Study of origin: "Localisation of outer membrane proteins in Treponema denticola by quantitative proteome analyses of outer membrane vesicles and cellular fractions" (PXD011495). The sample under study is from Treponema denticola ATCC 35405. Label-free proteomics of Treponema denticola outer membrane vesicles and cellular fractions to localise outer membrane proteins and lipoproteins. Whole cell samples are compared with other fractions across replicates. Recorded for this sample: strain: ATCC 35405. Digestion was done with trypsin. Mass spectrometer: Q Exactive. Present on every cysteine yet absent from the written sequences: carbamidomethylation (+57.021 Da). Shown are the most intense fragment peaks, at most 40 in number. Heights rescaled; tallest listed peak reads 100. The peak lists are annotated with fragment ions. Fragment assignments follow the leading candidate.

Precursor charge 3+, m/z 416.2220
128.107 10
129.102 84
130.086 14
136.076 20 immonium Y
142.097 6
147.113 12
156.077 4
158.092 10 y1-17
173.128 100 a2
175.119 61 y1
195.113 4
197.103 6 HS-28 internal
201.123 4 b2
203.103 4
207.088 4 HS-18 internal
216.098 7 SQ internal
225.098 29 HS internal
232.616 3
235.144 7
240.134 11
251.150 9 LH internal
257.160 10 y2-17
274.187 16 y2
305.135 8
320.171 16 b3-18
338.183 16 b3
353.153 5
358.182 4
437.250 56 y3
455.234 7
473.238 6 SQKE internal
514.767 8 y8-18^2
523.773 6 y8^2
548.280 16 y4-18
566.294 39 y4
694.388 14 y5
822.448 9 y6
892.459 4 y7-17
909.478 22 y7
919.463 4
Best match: SLHSQKEYVR
How sure: confident
PTMs: none
Chemical formula: C54H87N17O17
Error: -1.9 ppm
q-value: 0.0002